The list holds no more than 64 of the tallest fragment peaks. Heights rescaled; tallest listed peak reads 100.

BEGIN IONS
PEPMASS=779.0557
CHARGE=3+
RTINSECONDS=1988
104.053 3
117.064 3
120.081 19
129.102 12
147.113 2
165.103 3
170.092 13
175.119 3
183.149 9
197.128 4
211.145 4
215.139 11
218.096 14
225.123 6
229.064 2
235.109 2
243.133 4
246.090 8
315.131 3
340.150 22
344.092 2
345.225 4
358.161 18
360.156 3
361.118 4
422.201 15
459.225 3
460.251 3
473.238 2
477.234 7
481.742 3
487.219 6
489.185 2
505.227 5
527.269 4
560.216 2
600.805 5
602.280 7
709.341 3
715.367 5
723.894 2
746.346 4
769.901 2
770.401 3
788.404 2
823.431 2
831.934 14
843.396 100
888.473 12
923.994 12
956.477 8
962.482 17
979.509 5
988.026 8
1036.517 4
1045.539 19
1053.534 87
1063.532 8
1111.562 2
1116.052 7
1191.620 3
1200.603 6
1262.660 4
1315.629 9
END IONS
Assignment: NMDQAISEALAKTPGVC(+71.04)KMEK (0.70)
Measured neutral mass: 2334.145 Da
Assigned peaks: 1045.539 y19++, 962.482 y8+, 218.096 a2+, 831.934 y15++, 888.473 y16++, 129.102 y1-H2O+, 923.994 y17++, 988.026 y18++, 956.477 b18-NH3++, 1063.532 y9+, 246.090 b2+, 979.509 y18-NH3++, 1036.517 y19-H2O++, 1262.660 y11+, 361.118 b3+, 315.131 int. DQA, 1191.620 y10+, 104.053 Imm-M, 481.742 y8++, 709.341 y5+, 489.185 b4+, 560.216 b5+, 344.092 b3-NH3+, 229.064 b2-NH3+, 723.894 y13++, 147.113 y1+, 823.431 y15-NH3++, 473.238 y8-NH3++

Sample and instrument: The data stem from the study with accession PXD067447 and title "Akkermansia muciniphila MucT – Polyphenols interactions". Taxon: Akkermansia muciniphila ATCC BAA-835. Conditions of this sample: strain: MucT (ATCC BAA-835); material: cells; medium: basal medium; treatment: vehicle control; time: 12 h. Proteins were subjected to digestion with trypsin. Fragmentation was carried out by HCD, with Orbitrap Exploris 480 as the instrument.